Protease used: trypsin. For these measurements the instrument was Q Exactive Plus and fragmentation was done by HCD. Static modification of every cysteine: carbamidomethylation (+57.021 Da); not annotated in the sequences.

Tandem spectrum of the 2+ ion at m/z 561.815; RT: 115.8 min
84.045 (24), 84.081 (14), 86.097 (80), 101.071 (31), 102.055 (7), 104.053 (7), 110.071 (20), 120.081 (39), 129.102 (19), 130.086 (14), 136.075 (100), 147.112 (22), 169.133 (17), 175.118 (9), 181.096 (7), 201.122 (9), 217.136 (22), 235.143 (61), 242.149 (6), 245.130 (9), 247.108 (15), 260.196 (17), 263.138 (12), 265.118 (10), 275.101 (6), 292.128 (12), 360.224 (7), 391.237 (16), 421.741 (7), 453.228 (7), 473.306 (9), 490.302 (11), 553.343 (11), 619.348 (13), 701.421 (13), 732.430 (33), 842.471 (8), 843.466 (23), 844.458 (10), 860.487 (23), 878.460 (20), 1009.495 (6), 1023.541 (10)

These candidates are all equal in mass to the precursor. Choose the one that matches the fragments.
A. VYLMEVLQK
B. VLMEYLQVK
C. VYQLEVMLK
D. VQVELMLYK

Answer: C
Matching b and y ions: 4 for A, 2 for B, 9 for C and 2 for D.

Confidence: almost certain, 99%
Peak annotations:
- imm(E-H2O), 84.045
- imm(K-NH3), 84.081
- imm(L/I), 86.097
- imm(Q), 101.071
- imm(E), 102.055
- imm(M), 104.053
- y1-H2O+, 129.102
- y1-NH3+, 130.086
- imm(Y), 136.075
- y1+, 147.112
- a2+, 235.143
- internal QL, 242.149
- b2-H2O+, 245.130
- y2+, 260.196
- b2+, 263.138
- internal YQ, 292.128
- y3+, 391.237
- y7-H2O++, 421.741
- y4+, 490.302
- y5+, 619.348
- y6+, 732.430
- y7-H2O+, 842.471
- y7-NH3+, 843.466
- y7+, 860.487
- y8+, 1023.541